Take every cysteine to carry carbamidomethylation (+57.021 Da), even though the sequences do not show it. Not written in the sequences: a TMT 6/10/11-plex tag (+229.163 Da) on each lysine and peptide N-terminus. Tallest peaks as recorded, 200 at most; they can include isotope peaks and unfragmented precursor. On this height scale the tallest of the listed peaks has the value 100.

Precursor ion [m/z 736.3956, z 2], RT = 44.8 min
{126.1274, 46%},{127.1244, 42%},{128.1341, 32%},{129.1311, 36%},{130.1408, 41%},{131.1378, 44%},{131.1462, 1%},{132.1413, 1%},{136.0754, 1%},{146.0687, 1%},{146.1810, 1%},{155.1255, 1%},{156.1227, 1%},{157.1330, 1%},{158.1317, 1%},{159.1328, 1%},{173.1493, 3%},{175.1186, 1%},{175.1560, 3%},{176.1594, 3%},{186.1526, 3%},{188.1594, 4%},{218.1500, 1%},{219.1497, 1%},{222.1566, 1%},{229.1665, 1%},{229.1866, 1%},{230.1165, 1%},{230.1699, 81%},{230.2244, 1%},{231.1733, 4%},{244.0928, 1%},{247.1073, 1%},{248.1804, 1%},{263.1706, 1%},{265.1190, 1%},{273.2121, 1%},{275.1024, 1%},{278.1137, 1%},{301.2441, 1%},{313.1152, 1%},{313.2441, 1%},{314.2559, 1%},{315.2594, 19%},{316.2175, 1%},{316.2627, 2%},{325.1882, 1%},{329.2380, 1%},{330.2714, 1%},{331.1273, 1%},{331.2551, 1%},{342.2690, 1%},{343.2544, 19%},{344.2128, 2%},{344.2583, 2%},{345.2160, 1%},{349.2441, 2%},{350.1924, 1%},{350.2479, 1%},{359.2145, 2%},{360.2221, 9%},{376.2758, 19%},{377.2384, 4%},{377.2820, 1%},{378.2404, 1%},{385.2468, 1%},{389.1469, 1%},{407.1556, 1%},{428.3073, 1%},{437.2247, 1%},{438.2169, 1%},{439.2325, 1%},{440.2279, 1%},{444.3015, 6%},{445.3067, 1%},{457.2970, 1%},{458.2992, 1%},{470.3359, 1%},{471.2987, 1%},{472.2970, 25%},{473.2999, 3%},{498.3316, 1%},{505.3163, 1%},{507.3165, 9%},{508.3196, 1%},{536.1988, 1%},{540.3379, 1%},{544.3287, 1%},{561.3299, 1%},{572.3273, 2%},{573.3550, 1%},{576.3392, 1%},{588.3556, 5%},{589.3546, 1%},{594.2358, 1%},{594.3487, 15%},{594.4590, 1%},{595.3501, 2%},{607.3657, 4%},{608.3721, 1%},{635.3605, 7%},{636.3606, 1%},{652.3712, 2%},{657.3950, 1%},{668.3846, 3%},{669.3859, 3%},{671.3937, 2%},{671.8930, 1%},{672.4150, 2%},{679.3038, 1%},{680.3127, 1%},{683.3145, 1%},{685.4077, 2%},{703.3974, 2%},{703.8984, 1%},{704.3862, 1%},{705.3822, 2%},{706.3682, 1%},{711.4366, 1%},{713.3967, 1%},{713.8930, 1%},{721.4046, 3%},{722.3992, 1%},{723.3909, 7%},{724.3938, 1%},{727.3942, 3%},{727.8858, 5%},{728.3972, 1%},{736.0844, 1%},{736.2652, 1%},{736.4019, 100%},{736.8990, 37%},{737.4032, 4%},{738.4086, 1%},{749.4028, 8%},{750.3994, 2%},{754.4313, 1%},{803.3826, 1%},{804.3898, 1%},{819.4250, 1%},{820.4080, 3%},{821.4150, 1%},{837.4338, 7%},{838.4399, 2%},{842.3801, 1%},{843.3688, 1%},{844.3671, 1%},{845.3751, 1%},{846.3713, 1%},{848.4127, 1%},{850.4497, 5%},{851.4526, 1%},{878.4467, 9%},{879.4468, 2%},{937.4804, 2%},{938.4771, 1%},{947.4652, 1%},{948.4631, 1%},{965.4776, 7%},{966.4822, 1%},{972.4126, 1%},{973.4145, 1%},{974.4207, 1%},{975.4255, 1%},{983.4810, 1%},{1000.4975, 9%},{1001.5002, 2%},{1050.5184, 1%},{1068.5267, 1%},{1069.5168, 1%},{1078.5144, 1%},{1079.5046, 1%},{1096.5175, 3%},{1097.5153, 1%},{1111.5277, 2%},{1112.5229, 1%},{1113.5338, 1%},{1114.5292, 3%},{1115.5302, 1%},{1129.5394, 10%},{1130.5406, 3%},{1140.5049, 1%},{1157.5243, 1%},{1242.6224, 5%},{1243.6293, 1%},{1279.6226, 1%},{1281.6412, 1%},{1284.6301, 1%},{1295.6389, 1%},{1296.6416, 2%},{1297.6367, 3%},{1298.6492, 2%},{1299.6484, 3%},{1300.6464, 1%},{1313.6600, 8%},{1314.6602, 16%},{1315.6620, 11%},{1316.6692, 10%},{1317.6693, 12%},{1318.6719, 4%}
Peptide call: IEYNESMK, probability 99%
Modifications: only the fixed ones; Formula: C59[13C]8H108N12[15N]2O20S; Theoretical neutral mass: 1470.7794 Da; Intensity explained: 79%; Backbone bonds with an ion: 7 of 7; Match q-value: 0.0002; Observed mass: 1470.777 Da; Stretches of unproven order: none
Assignments:
- 126.1274: tag reporter
- 127.1244: tag reporter
- 128.1341: tag reporter
- 129.1311: tag reporter
- 130.1408: tag reporter
- 131.1378: tag reporter
- 131.1462: tag reporter
- 132.1413: tag reporter+i
- 136.0754: Y immonium
- 230.1699: cleaved tag
- 231.1733: cleaved tag+i
- 244.0928: internal NE
- 278.1137: internal YN
- 313.1152: internal NES-H2O
- 315.2594: a1
- 316.2627: a1+i
- 331.1273: internal NES
- 343.2544: b1
- 344.2583: b1+i
- 376.2758: y1
- 377.2820: y1+i
- 389.1469: internal EYN-H2O
- 407.1556: internal EYN
- 444.3015: a2
- 445.3067: a2+i
- 472.2970: b2
- 473.2999: b2+i
- 507.3165: y2
- 508.3196: y2+i
- 536.1988: internal EYNE
- 576.3392: y3-H2O
- 594.3487: y3
- 595.3501: y3+i
- 607.3657: a3
- 608.3721: a3+i
- 635.3605: b3
- 636.3606: b3+i
- 705.3822: y4-H2O
- 706.3682: y4-NH3
- 721.4046: a4
- 723.3909: y4
- 724.3938: y4+i
- 727.3942: precursor-H2O^2
- 727.8858: precursor-NH3^2
- 736.4019: precursor^2
- 736.8990: precursor^2+i
- 737.4032: precursor^2+2i
- 749.4028: b4
- 750.3994: b4+i
- 819.4250: y5-H2O
- 820.4080: y5-NH3
- 821.4150: y5-NH3+i
- 837.4338: y5
- 838.4399: y5+i
- 850.4497: a5
- 851.4526: a5+i
- 878.4467: b5
- 879.4468: b5+i
- 937.4804: a6
- 938.4771: a6+i
- 947.4652: b6-H2O
- 948.4631: b6-H2O+i
- 965.4776: b6
- 966.4822: b6+i
- 1000.4975: y6
- 1001.5002: y6+i
- 1068.5267: a7
- 1078.5144: b7-H2O
- 1096.5175: b7
- 1097.5153: b7+i
- 1111.5277: y7-H2O
- 1112.5229: y7-H2O+i
- 1113.5338: y7-H2O+2i
- 1129.5394: y7
- 1130.5406: y7+i

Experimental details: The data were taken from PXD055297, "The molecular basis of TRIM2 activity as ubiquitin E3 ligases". The study's record names Homo sapiens and Mus musculus. The study identifies ubiquitination substrates of the E3 ligase TRIM2 with ubiquitin-specific proximity labelling and TMT proteomics in transfected HEK293-T cells, maps TMEM106B ubiquitination sites and interactors, and profiles the full proteome of wild type versus TRIM2/TRIM3 double knockout mouse stem cell-derived neurons. Conditions of this sample: method: TMT isobaric labelling, high pH reversed-phase fractionation, nanoLC-MS/MS DDA; fraction: fraction 10. For digestion, trypsin was used. Ion dissociation was performed by HCD.